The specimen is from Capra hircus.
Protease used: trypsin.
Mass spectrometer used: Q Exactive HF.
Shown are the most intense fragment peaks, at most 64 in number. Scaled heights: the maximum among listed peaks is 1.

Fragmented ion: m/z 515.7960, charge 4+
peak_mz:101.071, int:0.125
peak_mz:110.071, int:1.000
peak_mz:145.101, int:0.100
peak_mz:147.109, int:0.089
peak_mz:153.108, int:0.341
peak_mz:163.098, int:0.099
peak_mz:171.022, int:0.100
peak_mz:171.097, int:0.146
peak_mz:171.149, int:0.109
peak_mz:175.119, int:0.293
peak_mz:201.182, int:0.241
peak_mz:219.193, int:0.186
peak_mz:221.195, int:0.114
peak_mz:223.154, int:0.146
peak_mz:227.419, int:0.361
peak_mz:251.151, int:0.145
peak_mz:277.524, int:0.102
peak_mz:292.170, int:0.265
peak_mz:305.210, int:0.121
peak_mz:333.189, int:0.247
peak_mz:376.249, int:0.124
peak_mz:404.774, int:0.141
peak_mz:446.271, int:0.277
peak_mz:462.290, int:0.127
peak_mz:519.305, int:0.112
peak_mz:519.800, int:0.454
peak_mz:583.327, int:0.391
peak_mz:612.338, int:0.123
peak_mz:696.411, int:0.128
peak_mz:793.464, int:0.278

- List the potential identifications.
  (+304.21)-AK(+304.21)DDQTPLHISAR - almost certain, 99%

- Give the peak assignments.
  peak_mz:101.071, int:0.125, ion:imm. Q
peak_mz:110.071, int:1.000, ion:imm. H
peak_mz:145.101, int:0.100, ion:?
peak_mz:147.109, int:0.089, ion:?
peak_mz:153.108, int:0.341, ion:?
peak_mz:163.098, int:0.099, ion:?
peak_mz:171.022, int:0.100, ion:?
peak_mz:171.097, int:0.146, ion:?
peak_mz:171.149, int:0.109, ion:?
peak_mz:175.119, int:0.293, ion:y1
peak_mz:201.182, int:0.241, ion:?
peak_mz:219.193, int:0.186, ion:?
peak_mz:221.195, int:0.114, ion:?
peak_mz:223.154, int:0.146, ion:int LH-28
peak_mz:227.419, int:0.361, ion:?
peak_mz:251.151, int:0.145, ion:int LH
peak_mz:277.524, int:0.102, ion:?
peak_mz:292.170, int:0.265, ion:y5^2+
peak_mz:305.210, int:0.121, ion:tag ion
peak_mz:333.189, int:0.247, ion:y3
peak_mz:376.249, int:0.124, ion:b1
peak_mz:404.774, int:0.141, ion:b2^2+
peak_mz:446.271, int:0.277, ion:y4
peak_mz:462.290, int:0.127, ion:b3^2+
peak_mz:519.305, int:0.112, ion:?
peak_mz:519.800, int:0.454, ion:b4^2+
peak_mz:583.327, int:0.391, ion:y5
peak_mz:612.338, int:0.123, ion:?
peak_mz:696.411, int:0.128, ion:y6
peak_mz:793.464, int:0.278, ion:y7